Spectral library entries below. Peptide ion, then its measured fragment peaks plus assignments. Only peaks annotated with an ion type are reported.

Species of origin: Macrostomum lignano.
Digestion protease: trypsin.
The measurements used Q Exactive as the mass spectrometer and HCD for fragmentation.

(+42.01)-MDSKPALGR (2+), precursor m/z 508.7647
<pre>
104.053(9) imm. M
146.063(17) a1
174.059(17) b1
175.119(17) y1
232.141(4) y2
257.161(3) y5^2
289.085(14) b2
416.261(3) y4
513.315(100) y5
641.411(3) y6
728.443(11) y7
843.467(11) y8
</pre>
Reliability: 0.99

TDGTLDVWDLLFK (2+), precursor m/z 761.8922
<pre>
120.081(31) imm. F
129.102(26) y1-H2O
130.086(31) y1-NH3
147.113(38) y1
189.087(57) a2
217.082(100) b2
256.092(36) b3-H2O
274.103(54) b3
294.181(72) y2
357.140(39) b4-H2O
375.151(39) b4
407.264(38) y3
415.196(32) int. WDL
516.208(35) int. DVWD
520.350(45) y4
821.452(34) y6
920.520(34) y7
1035.553(48) y8
</pre>
Reliability: 0.99